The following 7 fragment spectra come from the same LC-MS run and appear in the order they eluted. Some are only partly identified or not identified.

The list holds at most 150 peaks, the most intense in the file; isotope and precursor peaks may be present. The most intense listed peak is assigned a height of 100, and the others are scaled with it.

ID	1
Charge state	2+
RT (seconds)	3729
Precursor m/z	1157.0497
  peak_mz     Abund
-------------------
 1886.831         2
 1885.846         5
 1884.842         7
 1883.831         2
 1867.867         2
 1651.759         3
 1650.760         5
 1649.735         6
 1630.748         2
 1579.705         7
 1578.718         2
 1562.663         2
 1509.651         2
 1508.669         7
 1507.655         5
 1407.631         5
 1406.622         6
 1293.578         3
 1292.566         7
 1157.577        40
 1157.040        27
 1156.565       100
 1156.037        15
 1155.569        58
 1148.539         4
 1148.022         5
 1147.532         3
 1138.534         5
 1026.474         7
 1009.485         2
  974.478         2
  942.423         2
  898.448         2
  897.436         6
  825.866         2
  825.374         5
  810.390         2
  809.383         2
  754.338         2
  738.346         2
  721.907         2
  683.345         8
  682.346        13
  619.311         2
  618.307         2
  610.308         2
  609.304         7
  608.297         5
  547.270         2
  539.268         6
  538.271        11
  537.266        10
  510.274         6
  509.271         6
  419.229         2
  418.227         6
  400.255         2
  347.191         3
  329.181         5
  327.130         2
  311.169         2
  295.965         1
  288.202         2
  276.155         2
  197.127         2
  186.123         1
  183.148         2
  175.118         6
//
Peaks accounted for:
175.118,y1 +R
288.202,y2 +L
682.346,y5 +PC[+57.0215]H
897.436,y7 +SQ
1026.474,y8 +E
1292.566,y10 +HE
1406.622,y11 +N
1507.655,y12 +T
754.338,y12(2+)
1578.718,y13 +A
1649.735,y14 +A
825.374,y14(2+)
1883.831,y16 +SF
942.423,y16(2+)
329.181,b3 +LTN
197.127,b2-H2O
311.169,b3-H2O
1147.532,p-NH3(2+)
1156.037,p(2+)
683.345,y5 13C
898.448,y7 13C
1293.578,y10 13C
1407.631,y11 13C
1508.669,y12 13C
1884.842,y16 13C
1885.846,y16 13C2
Match: LTNVSFAATNHEESQPC[+57.0215]HLR via the M+2 peak
Match probability: 99%
Mods: carbamidomethylation on C17
Calculated monoisotopic mass: 2310.0811 Da
Intensity explained: 27%
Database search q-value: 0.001
Neutral mass: 2312.085 Da (M+2 peak)

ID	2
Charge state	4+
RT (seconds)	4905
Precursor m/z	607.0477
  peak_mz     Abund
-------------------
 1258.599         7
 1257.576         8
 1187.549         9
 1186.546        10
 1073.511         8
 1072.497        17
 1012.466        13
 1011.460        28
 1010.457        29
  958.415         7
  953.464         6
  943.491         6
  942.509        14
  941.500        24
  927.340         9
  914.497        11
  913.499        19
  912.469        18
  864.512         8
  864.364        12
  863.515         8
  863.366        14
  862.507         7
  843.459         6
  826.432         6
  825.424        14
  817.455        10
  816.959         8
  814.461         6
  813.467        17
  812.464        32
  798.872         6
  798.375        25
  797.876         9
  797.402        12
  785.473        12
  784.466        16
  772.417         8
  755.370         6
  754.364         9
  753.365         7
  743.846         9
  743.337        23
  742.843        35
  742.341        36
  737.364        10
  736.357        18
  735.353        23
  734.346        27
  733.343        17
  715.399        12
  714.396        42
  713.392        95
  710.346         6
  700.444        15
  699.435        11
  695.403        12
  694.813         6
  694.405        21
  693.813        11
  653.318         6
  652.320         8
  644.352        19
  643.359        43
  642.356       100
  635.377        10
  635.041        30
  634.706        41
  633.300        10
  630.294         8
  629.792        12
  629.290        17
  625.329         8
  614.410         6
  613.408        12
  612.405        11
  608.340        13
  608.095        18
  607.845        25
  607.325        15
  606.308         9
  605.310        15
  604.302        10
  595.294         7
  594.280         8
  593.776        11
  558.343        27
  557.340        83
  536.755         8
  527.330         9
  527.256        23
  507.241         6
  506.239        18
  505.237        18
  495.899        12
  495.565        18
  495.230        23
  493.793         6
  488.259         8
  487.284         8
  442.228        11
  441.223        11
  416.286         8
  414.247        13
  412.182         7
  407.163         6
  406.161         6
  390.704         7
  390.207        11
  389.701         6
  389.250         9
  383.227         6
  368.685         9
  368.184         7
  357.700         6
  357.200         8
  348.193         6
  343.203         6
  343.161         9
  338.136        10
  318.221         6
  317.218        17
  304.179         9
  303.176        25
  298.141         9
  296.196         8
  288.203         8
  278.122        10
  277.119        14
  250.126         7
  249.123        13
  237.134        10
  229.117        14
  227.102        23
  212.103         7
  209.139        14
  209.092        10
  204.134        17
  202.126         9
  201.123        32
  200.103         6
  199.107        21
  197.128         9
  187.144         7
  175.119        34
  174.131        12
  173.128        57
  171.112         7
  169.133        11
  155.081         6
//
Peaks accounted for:
175.119,y1 +R
288.203,y2 +L
389.250,y3 +T
557.340,y5 +PA
694.405,y6 +H
912.469,y8 +SM
1072.497,y9 +C[+57.0215]
536.755,y9(2+)
1186.546,y10 +N
593.776,y10(2+)
1257.576,y11 +A
629.290,y11(2+)
693.813,y12(2+) +E
742.341,y13(2+) +P
495.230,y13(3+)
414.247,b4
527.330,b5 +L
642.356,b6 +D
713.392,b7 +A
357.200,b7(2+)
812.464,b8 +V
941.500,b9 +E
733.343,y13-H2O(2+)
625.329,b6-NH3
348.193,b7-H2O(2+)
784.466,a8
171.112,internal AV
199.107,internal EP-CO
201.123,internal LD-CO
209.092,internal EP-H2O
227.102,internal EP
229.117,internal LD
298.141,internal PEA
383.227,internal PATL
412.182,internal PEAN
202.126,internal LD-CO 13C
357.700,b7(2+) 13C
495.565,y13(3+) 13C
495.899,y13(3+) 13C2
558.343,y5 13C
594.280,y10(2+) 13C
629.792,y11(2+) 13C
630.294,y11(2+) 13C2
643.359,b6 13C
695.403,y6 13C
714.396,b7 13C
715.399,b7 13C2
742.843,y13(2+) 13C
785.473,a8 13C
813.467,b8 13C
942.509,b9 13C
1187.549,y10 13C
Match: RASVLDAVEPEANC[+57.0215]SMHPATLR via the M+1 peak
Match probability: 99%
Mods: carbamidomethylation on C14
Calculated monoisotopic mass: 2423.1686 Da
Intensity explained: 47%
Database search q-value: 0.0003
Neutral mass: 2424.162 Da (M+1 peak)

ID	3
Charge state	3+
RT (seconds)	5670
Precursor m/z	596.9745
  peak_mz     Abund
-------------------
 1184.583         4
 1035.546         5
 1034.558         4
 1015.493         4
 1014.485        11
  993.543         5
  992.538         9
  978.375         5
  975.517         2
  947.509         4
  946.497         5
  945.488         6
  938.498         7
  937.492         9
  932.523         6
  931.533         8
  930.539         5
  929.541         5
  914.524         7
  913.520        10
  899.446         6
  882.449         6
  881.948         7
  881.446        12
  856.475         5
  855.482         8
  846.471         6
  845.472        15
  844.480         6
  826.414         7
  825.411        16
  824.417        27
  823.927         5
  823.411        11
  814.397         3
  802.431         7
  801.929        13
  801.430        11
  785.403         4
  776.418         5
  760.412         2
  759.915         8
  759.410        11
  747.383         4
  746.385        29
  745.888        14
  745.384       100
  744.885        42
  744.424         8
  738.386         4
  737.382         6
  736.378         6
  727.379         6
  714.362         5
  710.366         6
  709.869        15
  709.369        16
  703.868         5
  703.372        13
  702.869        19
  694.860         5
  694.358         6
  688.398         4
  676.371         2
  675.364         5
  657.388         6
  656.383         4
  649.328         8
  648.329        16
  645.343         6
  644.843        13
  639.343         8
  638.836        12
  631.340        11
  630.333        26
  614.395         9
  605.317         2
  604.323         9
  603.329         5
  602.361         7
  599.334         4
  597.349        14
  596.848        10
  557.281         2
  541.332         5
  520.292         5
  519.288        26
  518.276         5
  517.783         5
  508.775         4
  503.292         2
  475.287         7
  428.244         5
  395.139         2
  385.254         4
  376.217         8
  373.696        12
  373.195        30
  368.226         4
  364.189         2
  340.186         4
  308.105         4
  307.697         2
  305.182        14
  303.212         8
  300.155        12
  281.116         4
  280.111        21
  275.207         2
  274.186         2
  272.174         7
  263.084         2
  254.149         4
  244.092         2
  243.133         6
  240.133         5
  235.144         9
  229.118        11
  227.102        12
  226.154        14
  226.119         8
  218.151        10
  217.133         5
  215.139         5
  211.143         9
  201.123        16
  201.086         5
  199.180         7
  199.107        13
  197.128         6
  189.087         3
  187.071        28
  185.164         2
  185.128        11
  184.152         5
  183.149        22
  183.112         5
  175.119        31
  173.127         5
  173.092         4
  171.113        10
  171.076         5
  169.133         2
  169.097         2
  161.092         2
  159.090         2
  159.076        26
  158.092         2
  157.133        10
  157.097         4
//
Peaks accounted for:
218.151,y2 +AK
305.182,y3 +S
376.217,y4 +A
475.287,y5 +V
604.323,y6 +E
675.364,y7 +A
776.418,y8 +T
644.843,y13(2+)
709.369,y14(2+) +E
744.885,y15(2+) +A
801.430,y16(2+) +L
187.071,b2 +DA
300.155,b3 +L
727.379,b7
364.189,b7(2+)
557.281,b11(2+)
1184.583,b12 +A
201.123,y2-NH3
736.378,y15-NH3(2+)
159.076,a2
645.343,y13(2+) 13C
676.371,y7 13C
709.869,y14(2+) 13C
710.366,y14(2+) 13C2
745.384,y15(2+) 13C
745.888,y15(2+) 13C2
801.929,y16(2+) 13C
802.431,y16(2+) 13C2
Match: DALAEARGEVTAEVASAK via the M+1 peak
Match probability: 99%
Mods: none
Calculated monoisotopic mass: 1786.9061 Da
Intensity explained: 30%
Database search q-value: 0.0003
Neutral mass: 1787.902 Da (M+1 peak)

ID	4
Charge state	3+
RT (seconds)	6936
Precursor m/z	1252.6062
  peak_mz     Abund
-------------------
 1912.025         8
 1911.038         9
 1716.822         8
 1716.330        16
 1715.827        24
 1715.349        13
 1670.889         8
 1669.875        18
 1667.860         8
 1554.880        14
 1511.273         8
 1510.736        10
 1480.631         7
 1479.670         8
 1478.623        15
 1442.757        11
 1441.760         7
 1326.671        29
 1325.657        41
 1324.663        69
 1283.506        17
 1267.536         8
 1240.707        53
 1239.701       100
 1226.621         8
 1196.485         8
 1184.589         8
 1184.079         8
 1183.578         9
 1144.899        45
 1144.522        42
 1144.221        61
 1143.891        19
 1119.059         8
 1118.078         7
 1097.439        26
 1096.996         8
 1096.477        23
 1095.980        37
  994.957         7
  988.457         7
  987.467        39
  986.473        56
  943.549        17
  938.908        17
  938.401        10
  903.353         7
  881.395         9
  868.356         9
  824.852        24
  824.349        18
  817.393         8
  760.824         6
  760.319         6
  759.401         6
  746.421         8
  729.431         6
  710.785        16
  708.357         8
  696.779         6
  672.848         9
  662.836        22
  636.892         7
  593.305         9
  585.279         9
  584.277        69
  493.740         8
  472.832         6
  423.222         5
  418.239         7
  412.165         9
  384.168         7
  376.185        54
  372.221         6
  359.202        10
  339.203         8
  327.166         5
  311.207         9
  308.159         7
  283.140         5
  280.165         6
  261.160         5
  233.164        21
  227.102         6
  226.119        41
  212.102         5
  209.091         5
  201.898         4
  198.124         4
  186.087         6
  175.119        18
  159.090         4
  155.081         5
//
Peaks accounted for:
175.119,y1 +R
729.431,y7
943.549,y9 +TI
1239.701,y12 +PQA
1441.760,y14 +SD
1669.875,y16 +DL
1324.663,y25(2+)
1143.891,y32(3+)
227.102,b2 +EP
423.222,b4 +VP
209.091,b2-H2O
308.159,b3-H2O
412.165,internal PPGC[+57.0215]
159.090,imm. W
1144.221,y32(3+) 13C
1240.707,y12 13C
1442.757,y14 13C
1670.889,y16 13C
Match: EPVPPGC[+57.0215]PWSSGENNHVQIDLSDPQATIAGAEIIR via the M+1 peak
Match probability: 85%
Mods: carbamidomethylation on C7
Calculated monoisotopic mass: 3753.8057 Da
Intensity explained: 28%
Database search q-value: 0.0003
Neutral mass: 3754.797 Da (M+1 peak)

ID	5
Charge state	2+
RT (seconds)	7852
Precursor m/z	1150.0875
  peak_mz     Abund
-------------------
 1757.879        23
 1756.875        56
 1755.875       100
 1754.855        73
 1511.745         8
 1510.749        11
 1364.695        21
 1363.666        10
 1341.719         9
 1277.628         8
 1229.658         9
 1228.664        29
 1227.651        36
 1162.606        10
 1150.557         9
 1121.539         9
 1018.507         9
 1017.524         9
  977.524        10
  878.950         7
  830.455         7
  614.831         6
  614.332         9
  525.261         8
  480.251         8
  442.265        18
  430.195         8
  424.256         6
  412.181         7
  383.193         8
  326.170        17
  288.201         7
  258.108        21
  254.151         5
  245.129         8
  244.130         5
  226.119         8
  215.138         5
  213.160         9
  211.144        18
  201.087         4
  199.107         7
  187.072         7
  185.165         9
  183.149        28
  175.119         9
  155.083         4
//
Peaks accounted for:
175.119,y1 +R
288.201,y2 +L
830.455,y7
977.524,y8 +F
1162.606,y10 +GQ
1363.666,y12 +SN
1510.749,y13 +F
1754.855,y15 +PF
187.072,b2 +GE
258.108,b3 +A
430.195,b5 +AT
412.181,b5-H2O
525.261,b6-H2O
226.119,internal AAT-H2O
244.130,internal AAT
1511.745,y13 13C
Match: GEAATLPFFSNGQFTNPMVLR via the M+2 peak
Match probability: 90%
Mods: none
Calculated monoisotopic mass: 2296.1310 Da
Intensity explained: 29%
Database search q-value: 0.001
Neutral mass: 2298.160 Da (M+2 peak)

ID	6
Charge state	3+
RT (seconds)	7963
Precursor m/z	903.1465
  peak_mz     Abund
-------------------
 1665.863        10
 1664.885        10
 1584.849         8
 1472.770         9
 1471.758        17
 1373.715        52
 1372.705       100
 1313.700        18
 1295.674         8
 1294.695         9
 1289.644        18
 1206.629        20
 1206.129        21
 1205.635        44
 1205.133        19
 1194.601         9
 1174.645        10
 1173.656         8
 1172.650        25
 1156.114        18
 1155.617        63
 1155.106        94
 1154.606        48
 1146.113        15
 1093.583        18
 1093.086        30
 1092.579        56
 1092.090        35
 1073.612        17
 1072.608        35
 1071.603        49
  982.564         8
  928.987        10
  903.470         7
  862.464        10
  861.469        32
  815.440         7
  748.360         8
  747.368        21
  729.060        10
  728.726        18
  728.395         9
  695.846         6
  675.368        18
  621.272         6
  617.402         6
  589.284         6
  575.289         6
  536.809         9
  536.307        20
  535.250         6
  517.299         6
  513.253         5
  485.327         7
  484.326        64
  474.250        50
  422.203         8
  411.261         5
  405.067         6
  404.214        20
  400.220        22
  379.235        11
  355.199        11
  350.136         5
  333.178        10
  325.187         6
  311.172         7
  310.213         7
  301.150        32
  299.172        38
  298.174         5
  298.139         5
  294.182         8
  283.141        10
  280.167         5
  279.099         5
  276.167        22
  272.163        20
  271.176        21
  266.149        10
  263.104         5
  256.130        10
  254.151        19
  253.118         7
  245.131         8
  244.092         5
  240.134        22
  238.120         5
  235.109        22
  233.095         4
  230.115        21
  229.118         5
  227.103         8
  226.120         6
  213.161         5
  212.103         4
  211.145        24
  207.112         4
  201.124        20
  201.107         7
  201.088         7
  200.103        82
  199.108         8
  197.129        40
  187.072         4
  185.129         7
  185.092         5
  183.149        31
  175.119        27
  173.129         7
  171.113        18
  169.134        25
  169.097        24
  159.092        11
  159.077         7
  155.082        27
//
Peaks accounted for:
333.178,y3 +GEK
404.214,y4 +A
517.299,y5 +L
675.368,y7 +SA
861.469,y9 +SV
1071.603,y11 +PL
536.307,y11(2+)
1172.650,y12 +T
1154.606,y23(2+)
1205.133,y24(2+) +T
200.103,b3 +GAA
299.172,b4 +V
400.220,b5 +T
1289.644,b14
271.176,a4
212.103,internal TGA-H2O
230.115,internal TGA
254.151,internal AVT-H2O
272.163,internal AVT
280.167,internal VTP-H2O
298.174,internal VTP
301.150,internal TGAA
310.213,internal PVL
411.261,internal TPVL
201.107,b3 13C
536.809,y11(2+) 13C
1072.608,y11 13C
1073.612,y11 13C2
1155.106,y23(2+) 13C
1155.617,y23(2+) 13C2
1156.114,y23(2+) 13C3
1173.656,y12 13C
1205.635,y24(2+) 13C
1206.129,y24(2+) 13C2
1206.629,y24(2+) 13C3
Match: GAAVTPVLTGAAEEFVTPLSVSALAGEK plus a sodium ion in place of a proton (+21.982 Da), site not determined
Match probability: 40%
Neutral mass: 2706.418 Da

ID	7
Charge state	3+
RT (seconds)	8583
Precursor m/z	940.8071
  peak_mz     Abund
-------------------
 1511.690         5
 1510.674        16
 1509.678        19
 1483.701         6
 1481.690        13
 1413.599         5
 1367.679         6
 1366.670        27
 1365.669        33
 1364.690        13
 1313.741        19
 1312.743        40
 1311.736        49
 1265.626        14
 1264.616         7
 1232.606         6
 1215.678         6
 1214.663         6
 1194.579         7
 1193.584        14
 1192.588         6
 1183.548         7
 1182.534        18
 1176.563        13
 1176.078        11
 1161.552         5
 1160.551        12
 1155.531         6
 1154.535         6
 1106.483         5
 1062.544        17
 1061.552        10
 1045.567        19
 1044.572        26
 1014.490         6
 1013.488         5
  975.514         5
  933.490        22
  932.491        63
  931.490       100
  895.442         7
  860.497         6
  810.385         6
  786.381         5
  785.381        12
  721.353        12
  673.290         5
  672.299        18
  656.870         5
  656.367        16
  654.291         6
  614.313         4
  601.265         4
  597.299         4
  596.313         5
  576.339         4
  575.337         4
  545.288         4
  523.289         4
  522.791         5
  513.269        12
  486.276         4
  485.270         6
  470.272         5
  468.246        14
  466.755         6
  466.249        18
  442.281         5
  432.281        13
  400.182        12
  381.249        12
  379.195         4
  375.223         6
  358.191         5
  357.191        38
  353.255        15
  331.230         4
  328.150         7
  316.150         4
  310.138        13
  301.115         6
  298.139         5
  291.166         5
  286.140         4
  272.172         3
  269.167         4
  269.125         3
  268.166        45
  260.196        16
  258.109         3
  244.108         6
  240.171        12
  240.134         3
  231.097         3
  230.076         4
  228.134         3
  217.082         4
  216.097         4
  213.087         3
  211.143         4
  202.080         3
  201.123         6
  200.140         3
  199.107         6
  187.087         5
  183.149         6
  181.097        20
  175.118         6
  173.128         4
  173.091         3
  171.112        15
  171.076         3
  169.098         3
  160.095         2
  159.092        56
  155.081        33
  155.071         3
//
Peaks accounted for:
260.196,y2 +LK
331.230,y3 +A
432.281,y4 +T
721.353,y6 +C[+57.0215]E
931.490,y8 +PL
466.249,y8(2+)
1044.572,y9 +L
522.791,y9(2+)
1311.736,y12 +PGI
656.367,y12(2+)
1176.078,y22(2+)
1232.606,y23(2+) +L
171.112,b2 +LG
357.191,b3 +W
470.272,b4 +L
1013.488,b10
1160.551,b11 +F
1509.678,b14 +PTE[+21.9819]
810.385,b7-H2O
442.281,a4
155.081,internal PG
173.091,internal TA
181.097,internal PT-H2O
183.149,internal LP-CO
199.107,internal PT
211.143,internal LP
213.087,internal ET-H2O
231.097,internal ET
244.108,internal GW
268.166,internal PGI
286.140,internal LGD
381.249,internal PGIL
601.265,internal PLC[+57.0215]ET
672.299,internal PLC[+57.0215]ETA
159.092,imm. W
160.095,imm. W 13C
269.167,internal PGI 13C
358.191,b3 13C
466.755,y8(2+) 13C
523.289,y9(2+) 13C
656.870,y12(2+) 13C
932.491,y8 13C
933.490,y8 13C2
1014.490,b10 13C
1045.567,y9 13C
1161.552,b11 13C
1312.743,y12 13C
1313.741,y12 13C2
1510.674,b14 13C
1511.690,b14 13C2
Match: LGWLGDWGGAFPTEPGILPLC[+57.0215]ETALK with a sodium ion in place of a proton (+21.982 Da); the site is not settled
Match probability: 90%
Neutral mass: 2819.399 Da

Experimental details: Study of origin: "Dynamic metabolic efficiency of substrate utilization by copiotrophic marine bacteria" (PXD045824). The study's record names Alteromonas macleodii and Ruegeria pomeroyi DSS-3. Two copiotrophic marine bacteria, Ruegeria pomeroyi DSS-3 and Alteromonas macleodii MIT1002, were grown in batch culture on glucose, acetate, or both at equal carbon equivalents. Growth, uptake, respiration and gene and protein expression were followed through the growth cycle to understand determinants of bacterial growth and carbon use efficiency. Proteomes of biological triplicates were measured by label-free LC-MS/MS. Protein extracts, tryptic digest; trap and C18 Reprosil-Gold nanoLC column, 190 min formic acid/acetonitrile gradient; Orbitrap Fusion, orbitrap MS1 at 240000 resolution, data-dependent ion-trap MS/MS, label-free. The enzyme used for digestion was trypsin. The spectra were recorded on Orbitrap Fusion.